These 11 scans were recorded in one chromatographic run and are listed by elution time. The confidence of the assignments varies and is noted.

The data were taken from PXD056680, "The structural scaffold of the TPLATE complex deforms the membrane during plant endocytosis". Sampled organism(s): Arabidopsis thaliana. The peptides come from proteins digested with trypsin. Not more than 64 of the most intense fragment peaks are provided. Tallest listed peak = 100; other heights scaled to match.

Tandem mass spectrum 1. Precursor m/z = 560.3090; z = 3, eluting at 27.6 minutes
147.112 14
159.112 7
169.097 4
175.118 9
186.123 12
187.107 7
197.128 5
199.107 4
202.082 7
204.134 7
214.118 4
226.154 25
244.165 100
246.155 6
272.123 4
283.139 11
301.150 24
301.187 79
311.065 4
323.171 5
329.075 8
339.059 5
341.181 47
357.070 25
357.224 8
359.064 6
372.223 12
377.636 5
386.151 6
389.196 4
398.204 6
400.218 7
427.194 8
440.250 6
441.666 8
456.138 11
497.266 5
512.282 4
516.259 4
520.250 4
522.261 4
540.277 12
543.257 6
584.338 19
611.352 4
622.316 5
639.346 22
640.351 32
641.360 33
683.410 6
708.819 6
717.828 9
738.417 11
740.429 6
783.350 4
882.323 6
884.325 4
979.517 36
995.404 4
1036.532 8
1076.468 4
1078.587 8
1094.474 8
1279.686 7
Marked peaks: y1 147.11, y2 244.17, y5 641.36, y6 740.43, y11 1279.69, y11^2 640.35, b2 187.11, b3 301.15, b4 400.22, b5 497.27, y2-H2O 226.15, y3-H2O 398.20, y9-NH3 1078.59, b2-H2O 169.10, b3-H2O 283.14, a2 159.11, a4 372.22, int. PSNQ 427.19, int. PSNQL 540.28, int. PSNQLV 639.35
Top candidate: VSNVPSNQLVPKD[Carbamidomethyl]PK, 50%; else VSNVPSNQLVPK[Carbamidomethyl]DPK, 15%; else VSNVPSNQLVPKDPK[Carbamidomethyl], 5%; else other, 30%
The doubt is over which residue is modified.

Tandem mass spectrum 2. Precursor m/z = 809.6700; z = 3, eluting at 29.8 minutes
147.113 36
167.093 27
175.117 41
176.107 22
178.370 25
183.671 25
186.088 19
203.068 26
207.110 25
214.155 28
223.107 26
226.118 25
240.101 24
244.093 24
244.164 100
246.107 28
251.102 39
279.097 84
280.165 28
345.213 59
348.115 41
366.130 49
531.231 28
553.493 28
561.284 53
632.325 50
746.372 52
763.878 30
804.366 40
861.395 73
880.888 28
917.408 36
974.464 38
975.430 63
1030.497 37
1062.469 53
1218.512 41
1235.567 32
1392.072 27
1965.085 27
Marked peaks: y1 147.11, y2 244.16, y3 345.21, y5 561.28, y6 632.33, y7 746.37, y8 861.40, y9 975.43, y10 1062.47, b2 279.10, b3 366.13, y12-H2O 1218.51, b3-H2O 348.12, a2 251.10, int. NA 186.09, int. DS 203.07
Top candidate: YDSFNAQSYDSSSNN[Deamidated]NASETPK, 85%; else YDSFNAQSYDSSSNNN[Deamidated]ASETPK, 10%
The doubt is over which residue is modified.
Mods: deamidation on N15
Formula: C100H143N27O44
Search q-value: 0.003
Order taken from the database: Y1-D2, F4-S12, S18-E19

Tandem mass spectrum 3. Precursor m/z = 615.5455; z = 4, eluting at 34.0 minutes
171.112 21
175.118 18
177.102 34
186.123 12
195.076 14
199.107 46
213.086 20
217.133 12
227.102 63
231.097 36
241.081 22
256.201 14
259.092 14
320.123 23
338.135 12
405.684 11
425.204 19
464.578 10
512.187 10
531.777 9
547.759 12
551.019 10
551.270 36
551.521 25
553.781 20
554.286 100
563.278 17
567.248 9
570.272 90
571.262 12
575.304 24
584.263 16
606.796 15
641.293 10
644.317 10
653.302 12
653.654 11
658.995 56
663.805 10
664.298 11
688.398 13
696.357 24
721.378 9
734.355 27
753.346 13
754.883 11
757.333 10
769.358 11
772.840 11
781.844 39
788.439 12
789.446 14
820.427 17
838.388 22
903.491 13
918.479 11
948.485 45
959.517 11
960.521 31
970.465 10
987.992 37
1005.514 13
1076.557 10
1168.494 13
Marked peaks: y4 575.30, y5 688.40, y6 789.45, y7 918.48, y8 1005.51, y9 1076.56, y12^2 696.36, y12^3 464.58, y17^2 987.99, y17^3 659.00, y19^3 734.36, y19^4 551.02, b2 259.09, b2-H2O 241.08, b3-H2O 338.14, a2 231.10, int. PENKD 584.26
Top candidate: EEPEPENKDPFAASETINKE[Carbamidomethyl]K, 25%; else EEPEPENKDPFAASETINK[Carbamidomethyl]EK, 10%; else other, 65%
The doubt is over which residue is modified.

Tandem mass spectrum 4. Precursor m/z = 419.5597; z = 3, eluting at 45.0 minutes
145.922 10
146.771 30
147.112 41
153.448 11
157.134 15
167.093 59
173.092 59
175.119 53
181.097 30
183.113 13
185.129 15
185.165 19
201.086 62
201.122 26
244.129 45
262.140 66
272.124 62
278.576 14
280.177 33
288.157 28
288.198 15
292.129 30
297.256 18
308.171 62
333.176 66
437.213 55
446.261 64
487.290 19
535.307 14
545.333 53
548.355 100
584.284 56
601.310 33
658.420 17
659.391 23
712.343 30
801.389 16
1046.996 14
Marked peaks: y1 147.11, y2 262.14, y3 333.18, y3^2 167.09, y4 446.26, y5 545.33, b2 308.17, b3 437.21, b4 584.28, b5 712.34, y2-H2O 244.13, a2 280.18, int. LA-CO 157.13, int. LA 185.13
Top candidate: H[Carbamidomethyl]IEFQVLADK, 60%; else [Carbamidomethyl]-HIEFQVLADK, 15%; else other, 25%
The doubt is over which residue is modified.

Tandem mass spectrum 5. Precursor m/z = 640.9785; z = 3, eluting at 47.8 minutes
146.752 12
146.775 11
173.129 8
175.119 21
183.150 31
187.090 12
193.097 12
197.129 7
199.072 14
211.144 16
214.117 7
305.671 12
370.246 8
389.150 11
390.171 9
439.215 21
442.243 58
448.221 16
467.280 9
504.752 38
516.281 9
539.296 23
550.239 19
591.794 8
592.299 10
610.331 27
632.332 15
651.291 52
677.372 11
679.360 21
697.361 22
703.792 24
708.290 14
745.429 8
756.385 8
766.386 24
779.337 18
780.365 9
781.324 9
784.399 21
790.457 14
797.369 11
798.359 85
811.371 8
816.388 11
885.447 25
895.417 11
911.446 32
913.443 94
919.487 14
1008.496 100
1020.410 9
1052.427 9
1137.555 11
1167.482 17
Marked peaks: y1 175.12, y4 550.24, y5 651.29, y6 798.36, y7 911.45, y8 1008.50, y8^2 504.75, b3 442.24, b4 539.30, b5 610.33, b5^2 305.67, b6 697.36, b7 784.40, b8 913.44, b6-H2O 679.36, b7-H2O 766.39, b8-H2O^2 448.22, a8 885.45, int. PL-CO 183.15, int. PL 211.14
Top candidate: [Carbamidomethyl]-RLDPASSEPLFTNC[Carbamidomethyl]TR, 70%; else other, 30%

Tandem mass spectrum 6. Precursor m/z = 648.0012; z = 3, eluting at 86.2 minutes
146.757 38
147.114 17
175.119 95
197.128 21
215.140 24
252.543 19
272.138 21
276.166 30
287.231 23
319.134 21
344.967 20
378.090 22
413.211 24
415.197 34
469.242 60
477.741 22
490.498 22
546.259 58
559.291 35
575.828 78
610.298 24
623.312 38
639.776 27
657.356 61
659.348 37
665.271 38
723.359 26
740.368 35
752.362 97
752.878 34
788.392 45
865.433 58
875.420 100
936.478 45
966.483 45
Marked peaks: y1 175.12, y4 546.26, y5 659.35, y6 788.39, y7 875.42, b5 469.24, b8 740.37, y2-H2O 272.14, b10-H2O 936.48
Top candidate: PGSNLPSSITLSEIQQDR, 90%
Mods: none
Formula: C81H136N24O31
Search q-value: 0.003
Order taken from the database: P1-L5, P6-S8, I9-L11, Q15-D17

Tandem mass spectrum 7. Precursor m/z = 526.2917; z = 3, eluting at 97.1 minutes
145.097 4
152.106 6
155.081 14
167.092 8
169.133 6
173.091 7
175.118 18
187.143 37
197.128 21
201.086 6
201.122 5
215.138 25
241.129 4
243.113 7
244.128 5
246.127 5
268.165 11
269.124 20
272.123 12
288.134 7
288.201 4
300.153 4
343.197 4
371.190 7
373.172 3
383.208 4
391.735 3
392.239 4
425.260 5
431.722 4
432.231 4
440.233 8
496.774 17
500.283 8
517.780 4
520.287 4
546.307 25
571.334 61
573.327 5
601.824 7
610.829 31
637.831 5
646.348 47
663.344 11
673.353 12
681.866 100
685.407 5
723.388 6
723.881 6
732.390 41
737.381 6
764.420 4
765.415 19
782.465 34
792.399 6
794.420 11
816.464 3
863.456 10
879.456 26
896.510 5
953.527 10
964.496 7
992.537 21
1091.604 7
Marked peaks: y1 175.12, y2 288.20, y4 571.33, y5 765.42, y5^2 383.21, y6 879.46, y6^2 440.23, y7 992.54, y7^2 496.77, y8 1091.60, y8^2 546.31, y9^2 610.83, y10^2 646.35, y11^2 681.87, y12^2 732.39, b2 215.14, y6-NH3^2 431.72, y9-H2O^2 601.82, y10-NH3^2 637.83, y11-NH3^2 673.35, y12-H2O^2 723.39, y12-NH3^2 723.88, b2-H2O 197.13, b3-H2O 268.17, a2 187.14, p-H2O^3 520.29, int. TA-CO 145.10, int. TA-H2O 155.08, int. TA 173.09, int. AE 201.09, int. TAA 244.13, int. AAE 272.12, int. AEV 300.15, int. AAEV 371.19, int. TAAE 373.17
Top candidate: LTAAEVLNH[Carbamidomethyl]PWIR, 90%
Mods: carbamidomethylation on H9
Formula: C72H113N21O19
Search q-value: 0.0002
Order taken from the database: P10-W11

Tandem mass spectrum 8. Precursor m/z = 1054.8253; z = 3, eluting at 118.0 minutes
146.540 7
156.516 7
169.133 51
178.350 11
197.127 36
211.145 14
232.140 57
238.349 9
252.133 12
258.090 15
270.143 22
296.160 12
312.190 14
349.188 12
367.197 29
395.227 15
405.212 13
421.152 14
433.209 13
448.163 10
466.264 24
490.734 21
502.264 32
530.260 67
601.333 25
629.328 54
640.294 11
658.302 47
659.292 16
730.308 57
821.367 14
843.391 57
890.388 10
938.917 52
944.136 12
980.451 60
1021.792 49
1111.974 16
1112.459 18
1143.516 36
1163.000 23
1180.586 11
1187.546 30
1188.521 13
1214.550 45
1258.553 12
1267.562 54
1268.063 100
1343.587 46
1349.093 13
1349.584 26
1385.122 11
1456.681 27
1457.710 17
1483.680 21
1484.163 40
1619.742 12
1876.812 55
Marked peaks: y2 232.14, y7 730.31, y8 843.39, y9 980.45, y9^2 490.73, y10 1143.52, y11 1214.55, y12 1343.59, y13 1456.68, y14 1619.74, y15^2 890.39, y16 1876.81, y16^2 938.92, y20^2 1111.97, y23^2 1267.56, y24^2 1349.09, y27^2 1483.68, y28^3 1021.79, b2 197.13, b4 395.23, b5 466.26, b6 629.33, y23-H2O^2 1258.55, a2 169.13, a6 601.33, int. PL 211.15, int. PTA-H2O 252.13, int. PC[Carbamidomethyl] 258.09, int. PTA 270.14, int. PPT 296.16, int. PLT 312.19, int. PPTA 367.20, int. PC[Carbamidomethyl]Y 421.15, int. PTAY 433.21, int. PPTAY 530.26, y23^2+i 1268.06, y24^2+i 1349.58
Top candidate: VPPTAYPLTGSSDPC[Carbamidomethyl]YIEAYHLAD[Dehydrated]TNDGR, 35%; else VPPTAYPLTGSSDPC[Carbamidomethyl]YIEAYHLADTND[Dehydrated]GR, 35%; else VPPTAYPLTGSSDPC[Carbamidomethyl]YIEAYHLADT[Dehydrated]NDGR, 15%
The doubt is over which residue is modified.

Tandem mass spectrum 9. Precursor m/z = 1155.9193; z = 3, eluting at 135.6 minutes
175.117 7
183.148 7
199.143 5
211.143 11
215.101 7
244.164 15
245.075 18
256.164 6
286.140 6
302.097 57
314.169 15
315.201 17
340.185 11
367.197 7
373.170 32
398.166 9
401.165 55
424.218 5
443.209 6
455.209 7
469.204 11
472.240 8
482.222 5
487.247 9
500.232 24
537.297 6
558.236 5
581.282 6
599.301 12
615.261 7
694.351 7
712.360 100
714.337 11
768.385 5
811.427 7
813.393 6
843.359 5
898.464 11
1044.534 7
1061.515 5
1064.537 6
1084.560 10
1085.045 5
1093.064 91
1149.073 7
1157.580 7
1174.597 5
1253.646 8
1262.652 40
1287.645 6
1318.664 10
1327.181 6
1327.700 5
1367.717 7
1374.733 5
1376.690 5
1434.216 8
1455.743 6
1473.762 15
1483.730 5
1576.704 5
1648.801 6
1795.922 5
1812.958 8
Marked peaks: y2 244.16, y3 315.20, y5 487.25, y7 712.36, y8 811.43, y9 898.46, y13 1367.72, y15 1648.80, y19^2 1044.53, y20^2 1093.06, y21^2 1157.58, y23^2 1262.65, y24^2 1327.18, y25^2 1376.69, y26^2 1434.22, b2 245.08, b3 302.10, b4 401.17, b5 500.23, b6 599.30, b8 813.39, y7-H2O 694.35, y20-NH3^2 1084.56, y21-NH3^2 1149.07, y23-H2O^2 1253.65, y24-NH3^2 1318.66, b5-H2O 482.22, a4 373.17, a5 472.24, int. PI-CO 183.15, int. VV 199.14, int. PI 211.14, int. VD 215.10, int. GVV 256.16, int. EGV 286.14, int. VVD 314.17, int. EPI 340.19, int. PQGD 398.17, int. PPTQ 424.22, int. VDVE 443.21, int. PQGDA 469.20, int. PPTQI 537.30
Top candidate: DEGVVVDVEPIEPPTQISH[Carbamidomethyl]NEILSVPQGDAPK, 70%; else other, 30%

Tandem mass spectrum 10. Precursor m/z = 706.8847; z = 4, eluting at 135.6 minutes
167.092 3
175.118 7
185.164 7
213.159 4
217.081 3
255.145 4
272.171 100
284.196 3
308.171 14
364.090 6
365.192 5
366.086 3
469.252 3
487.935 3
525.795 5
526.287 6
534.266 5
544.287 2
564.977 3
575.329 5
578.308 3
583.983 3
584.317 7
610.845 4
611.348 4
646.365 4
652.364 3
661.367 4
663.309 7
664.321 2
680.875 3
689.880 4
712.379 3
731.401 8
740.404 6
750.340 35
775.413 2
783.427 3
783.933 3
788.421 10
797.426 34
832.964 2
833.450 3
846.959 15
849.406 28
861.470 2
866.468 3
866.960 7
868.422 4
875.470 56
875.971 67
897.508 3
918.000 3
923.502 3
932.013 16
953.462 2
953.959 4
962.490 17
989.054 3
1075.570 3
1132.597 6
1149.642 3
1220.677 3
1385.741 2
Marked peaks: y1 175.12, y2 272.17, y4 534.27, y5 663.31, y6 750.34, y7 849.41, y8 962.49, y9 1075.57, y10 1132.60, b3 308.17, b6 646.37, b8^2 469.25, b9^2 525.80, b10 1149.64, b10^2 575.33, b11 1220.68, b11^2 610.85, b12^2 661.37, b13^2 689.88, b14^2 740.40, b15^2 797.43, b16^2 846.96, b16^3 564.98, b17^2 875.47, b17^3 583.98, b18^2 932.01, y2-NH3 255.15, b12-H2O^2 652.36, b13-H2O^2 680.88, b14-H2O^2 731.40, b15-H2O^2 788.42, b17-H2O^2 866.47, b17-NH3^2 866.96, b18-NH3^2 923.50, int. LV-CO 185.16, int. LV 213.16, int. SE 217.08, int. LVA 284.20, b17^3+i 584.32, b11^2+i 611.35, b17^2+i 875.97
Top candidate: VAHPLQPH[Carbamidomethyl]LVATGTNVGIIVSEFDPR, 70%; else other, 30%

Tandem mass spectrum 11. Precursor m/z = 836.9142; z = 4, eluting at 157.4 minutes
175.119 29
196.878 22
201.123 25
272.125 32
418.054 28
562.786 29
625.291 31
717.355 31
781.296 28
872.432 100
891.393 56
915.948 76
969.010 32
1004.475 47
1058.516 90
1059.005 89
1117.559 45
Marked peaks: y1 175.12, y5 625.29, y7 891.39, y8 1004.48, y9 1117.56, y15^2 872.43, y16^2 915.95, y19^2 1058.52, int. LS 201.12, int. VGD 272.13
Top candidate: AVENGPDLSVFVGDLSPDVTDVLLHETFSDR with an M+1 precursor, 75%; else AVEN[Deamidated]GPDLSVFVGDLSPDVTDVLLHETFSDR, 10%
The extra dalton could be deamidation or an isotope peak.